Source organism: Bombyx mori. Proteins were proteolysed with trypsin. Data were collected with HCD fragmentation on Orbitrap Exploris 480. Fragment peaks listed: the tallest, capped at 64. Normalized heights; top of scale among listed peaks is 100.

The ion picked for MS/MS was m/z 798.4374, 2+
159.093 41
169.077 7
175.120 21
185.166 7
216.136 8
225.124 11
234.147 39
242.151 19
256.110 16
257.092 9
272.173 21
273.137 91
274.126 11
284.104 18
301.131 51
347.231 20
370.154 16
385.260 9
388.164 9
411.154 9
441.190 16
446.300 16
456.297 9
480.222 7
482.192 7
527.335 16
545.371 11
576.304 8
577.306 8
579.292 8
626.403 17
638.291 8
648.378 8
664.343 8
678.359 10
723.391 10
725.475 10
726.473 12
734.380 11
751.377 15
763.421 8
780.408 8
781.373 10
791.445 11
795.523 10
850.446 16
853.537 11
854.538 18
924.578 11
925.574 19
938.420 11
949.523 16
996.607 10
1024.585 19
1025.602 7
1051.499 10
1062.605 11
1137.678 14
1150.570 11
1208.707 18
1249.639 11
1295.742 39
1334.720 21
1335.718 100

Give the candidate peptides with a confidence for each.
NWSALNDHIVVLSK (confident, 99%)

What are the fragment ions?
273.137 = a2 | 301.131 = b2 | 159.093 = Imm-W | 1295.742 = y12 | 234.147 = y2 | 347.231 = y3 | 1024.585 = y9 | 1208.707 = y11 | 284.104 = b2-NH3 | 441.190 = b4-H2O | 370.154 = b3-H2O | 446.300 = y4 | 1137.678 = y10 | 545.371 = y5 | 1150.570 = b10 | 1249.639 = b11 | 938.420 = b8 | 1051.499 = b9 | 388.164 = b3 | 216.136 = y2-H2O | 648.378 = y12^2 | 480.222 = internal-LNDH

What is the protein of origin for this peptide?
Proteasome 26S non-ATPase subunit 12 (692900, Q2F5W8), residues 82 to 95.

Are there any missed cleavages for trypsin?
The peptide contains none.

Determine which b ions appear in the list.
b2, b3, b8, b9, b10 and b11.